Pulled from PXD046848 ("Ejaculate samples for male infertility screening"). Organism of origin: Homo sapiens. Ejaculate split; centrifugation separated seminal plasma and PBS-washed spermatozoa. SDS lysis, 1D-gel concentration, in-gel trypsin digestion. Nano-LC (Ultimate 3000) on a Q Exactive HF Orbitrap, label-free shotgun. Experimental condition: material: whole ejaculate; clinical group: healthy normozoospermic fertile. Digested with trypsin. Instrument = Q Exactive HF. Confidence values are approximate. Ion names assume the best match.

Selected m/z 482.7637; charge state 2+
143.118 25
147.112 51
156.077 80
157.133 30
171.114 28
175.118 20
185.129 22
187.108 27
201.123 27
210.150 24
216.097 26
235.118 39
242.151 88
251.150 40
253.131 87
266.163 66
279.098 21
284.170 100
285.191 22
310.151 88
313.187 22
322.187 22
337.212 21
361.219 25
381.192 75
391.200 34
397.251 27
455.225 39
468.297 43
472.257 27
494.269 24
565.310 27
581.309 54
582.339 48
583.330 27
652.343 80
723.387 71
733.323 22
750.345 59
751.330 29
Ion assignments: 156.08 = y1+; 253.13 = y2+; 310.15 = y3+; 381.19 = y4+; 494.27 = y5+; 581.31 = y6+; 652.34 = y7+; 723.39 = y8+; 242.15 = b3+; 313.19 = b4+; 235.12 = y2-H2O+; 285.19 = a4+
Potential peptides:
1) AGLAASLAGPH 99%
Elemental formula: C42H69N13O13
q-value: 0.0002
From protein: Extracellular superoxide dismutase [Cu-Zn] (SOD3, P08294)
Organism: Homo sapiens
Specificity: one end was not made by the enzyme